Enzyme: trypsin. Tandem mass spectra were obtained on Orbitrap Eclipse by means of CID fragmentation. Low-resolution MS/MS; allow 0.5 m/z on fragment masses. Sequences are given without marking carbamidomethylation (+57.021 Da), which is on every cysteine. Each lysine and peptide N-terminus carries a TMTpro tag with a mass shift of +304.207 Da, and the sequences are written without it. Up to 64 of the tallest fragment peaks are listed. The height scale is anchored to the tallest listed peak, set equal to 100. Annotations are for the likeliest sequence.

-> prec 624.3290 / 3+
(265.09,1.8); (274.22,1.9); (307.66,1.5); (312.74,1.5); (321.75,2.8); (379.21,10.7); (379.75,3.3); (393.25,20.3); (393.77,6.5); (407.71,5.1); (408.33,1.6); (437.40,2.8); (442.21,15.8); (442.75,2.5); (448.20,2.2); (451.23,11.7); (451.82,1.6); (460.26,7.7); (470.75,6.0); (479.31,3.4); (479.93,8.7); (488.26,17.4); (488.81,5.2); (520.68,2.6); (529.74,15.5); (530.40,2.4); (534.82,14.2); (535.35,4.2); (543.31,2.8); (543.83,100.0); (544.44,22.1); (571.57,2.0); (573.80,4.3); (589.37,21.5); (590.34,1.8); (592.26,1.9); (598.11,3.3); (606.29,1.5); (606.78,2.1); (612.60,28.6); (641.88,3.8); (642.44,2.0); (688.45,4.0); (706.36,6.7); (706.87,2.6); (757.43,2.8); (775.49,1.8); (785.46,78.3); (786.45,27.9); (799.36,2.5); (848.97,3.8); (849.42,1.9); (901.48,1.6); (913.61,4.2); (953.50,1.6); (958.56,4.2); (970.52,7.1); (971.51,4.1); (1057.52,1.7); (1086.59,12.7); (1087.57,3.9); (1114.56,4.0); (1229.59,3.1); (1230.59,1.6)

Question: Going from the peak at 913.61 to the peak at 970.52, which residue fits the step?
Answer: The distance between the peaks is 56.91, which fits the residue mass of glycine (G), 57.02.

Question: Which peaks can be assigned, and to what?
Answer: y2 (274.22), b3++ (321.75), b4++ (379.21), y6++ (393.25), b1 or y3-H2O (442.21), b6++ (451.23), y3 (460.26), b7-H2O++ (470.75), b7++ (479.93), y9++ (529.74), b8-H2O++ (534.82), b8++ (543.83), y4 (589.37), y4 13C (590.34), b10++ (641.88), b3 (642.44), y5 (688.45), b4 (757.43), y6 (785.46), y6 13C (786.45), b12++ (799.36), b13++ (848.97), b6 (901.48), y7 (913.61), b7 (958.56), y8 (970.52), y8 13C (971.51), b8 (1086.59), b8 13C (1087.57), y10 (1114.56), y11 (1229.59), y11 13C (1230.59)

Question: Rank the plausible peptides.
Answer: HSLDGSGQPVEWVR
Estimated confidence: 0.99
Alternatives: -

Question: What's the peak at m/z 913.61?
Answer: m/z 913.61 is identified as y7, representing the last 7 residues (QPVEWVR), charge 1+.

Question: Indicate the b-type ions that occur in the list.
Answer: b3, b4, b6, b7, b8, b10, b12 and b13.